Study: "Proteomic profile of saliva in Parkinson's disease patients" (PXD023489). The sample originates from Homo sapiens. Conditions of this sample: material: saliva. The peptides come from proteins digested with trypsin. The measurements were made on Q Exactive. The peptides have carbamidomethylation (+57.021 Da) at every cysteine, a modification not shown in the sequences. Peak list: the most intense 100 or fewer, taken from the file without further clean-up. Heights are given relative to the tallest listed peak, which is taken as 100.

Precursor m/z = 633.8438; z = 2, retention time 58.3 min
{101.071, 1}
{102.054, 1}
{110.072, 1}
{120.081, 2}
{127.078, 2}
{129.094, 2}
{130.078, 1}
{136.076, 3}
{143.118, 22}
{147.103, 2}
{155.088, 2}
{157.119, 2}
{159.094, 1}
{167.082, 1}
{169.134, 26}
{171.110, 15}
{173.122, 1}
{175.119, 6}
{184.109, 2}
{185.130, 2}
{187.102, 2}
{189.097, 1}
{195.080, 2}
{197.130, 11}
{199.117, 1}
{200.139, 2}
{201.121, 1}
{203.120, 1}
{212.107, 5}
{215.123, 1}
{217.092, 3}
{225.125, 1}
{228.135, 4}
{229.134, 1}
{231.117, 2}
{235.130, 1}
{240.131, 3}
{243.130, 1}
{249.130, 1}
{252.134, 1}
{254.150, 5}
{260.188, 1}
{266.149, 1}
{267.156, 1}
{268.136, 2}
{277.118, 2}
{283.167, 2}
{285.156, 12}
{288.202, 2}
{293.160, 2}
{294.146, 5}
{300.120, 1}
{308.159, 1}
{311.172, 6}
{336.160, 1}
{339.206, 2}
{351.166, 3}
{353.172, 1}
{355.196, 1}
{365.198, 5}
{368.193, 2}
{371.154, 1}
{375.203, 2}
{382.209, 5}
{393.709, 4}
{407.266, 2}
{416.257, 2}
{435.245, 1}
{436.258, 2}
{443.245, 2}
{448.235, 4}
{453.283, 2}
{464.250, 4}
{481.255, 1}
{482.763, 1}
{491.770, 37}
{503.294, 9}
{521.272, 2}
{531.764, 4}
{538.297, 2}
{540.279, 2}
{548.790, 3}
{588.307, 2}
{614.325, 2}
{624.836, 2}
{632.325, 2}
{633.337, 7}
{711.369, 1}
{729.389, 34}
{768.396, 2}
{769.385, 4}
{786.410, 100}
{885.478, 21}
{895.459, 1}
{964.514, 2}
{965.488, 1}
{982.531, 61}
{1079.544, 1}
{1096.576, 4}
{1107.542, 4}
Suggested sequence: GLNPVGPESQIR, probability 99%
Modified residues: none
Chemical formula: C54H91N17O18
Theoretical neutral mass: 1265.6728 Da
Precursor mass error: +0.2 ppm
Bonds covered: 9 of 11
From protein: BPI fold-containing family B member 2 (BPIFB2, Q8N4F0)
Species: Homo sapiens
Observed mass: 1265.673 Da
Specificity: one end was not made by the enzyme
Order not fixed by the main ion series: G1-L2, P7-E8
Peak identities: 786.410 y7, 982.531 y9, 491.770 y9^2, 729.389 y6, 169.134 internal PV-CO, 143.118 a2, 885.478 y8, 285.156 b3, 197.130 internal PV, 503.294 y4, 175.119 y1, 311.172 internal NPV, 382.209 b4, 254.150 internal PVG, 365.198 y6^2, 464.250 b5-NH3, 228.135 internal LN, 393.709 y7^2, 769.385 y7-NH3, 1096.576 y10, 548.790 y10^2, 964.514 y9-H2O, 521.272 b6-NH3, 624.836 p-H2O^2, 540.279 y10-NH3^2, 288.202 y2, 768.396 y7-H2O, 443.245 y8^2, 416.257 y3, 538.297 b6, 368.193 internal NPVG, 614.325 y5-H2O, 200.139 internal LN-CO, 101.071 imm Q, 482.763 y9-H2O^2, 1079.544 y10-NH3, 102.054 imm E, 371.154 internal GPES